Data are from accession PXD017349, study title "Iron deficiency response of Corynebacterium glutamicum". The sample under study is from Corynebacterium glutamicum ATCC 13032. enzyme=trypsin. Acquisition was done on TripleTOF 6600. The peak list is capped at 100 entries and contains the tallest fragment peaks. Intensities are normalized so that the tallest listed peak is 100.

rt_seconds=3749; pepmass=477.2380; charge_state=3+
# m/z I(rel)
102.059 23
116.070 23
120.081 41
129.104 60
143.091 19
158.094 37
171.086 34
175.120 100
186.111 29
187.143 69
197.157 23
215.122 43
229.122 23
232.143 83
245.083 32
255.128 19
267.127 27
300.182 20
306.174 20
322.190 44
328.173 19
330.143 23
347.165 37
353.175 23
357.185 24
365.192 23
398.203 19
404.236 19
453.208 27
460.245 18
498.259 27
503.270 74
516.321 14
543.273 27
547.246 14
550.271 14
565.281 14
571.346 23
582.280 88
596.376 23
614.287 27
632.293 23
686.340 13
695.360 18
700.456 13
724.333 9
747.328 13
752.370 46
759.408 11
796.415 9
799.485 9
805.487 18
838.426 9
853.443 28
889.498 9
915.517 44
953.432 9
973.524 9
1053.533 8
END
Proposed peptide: STSTTVTGIEMFR
Posterior probability: 0.99
Other possibilities: none
Formula: C60H100N16O22S | Calculated monoisotopic mass: 1428.6919 Da | Precursor error: +0.2 ppm | Bond coverage: 7 of 12 | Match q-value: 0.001 | Protein: Elongation factor Tu (tuf, P42439) | Taxon: Corynebacterium glutamicum | Measured neutral mass: 1428.692 Da | Order not fixed by the main ion series: S1-T4, T5-V6, E10-M11
Identified fragments: [(175.12, "y1 +R"), (322.19, "y2 +F"), (582.28, "y4 +EM"), (695.36, "y5 +I"), (752.37, "y6 +G"), (853.44, "y7 +T"), (1053.53, "y9 +TV"), (158.09, "y1-NH3"), (120.08, "immonium F")]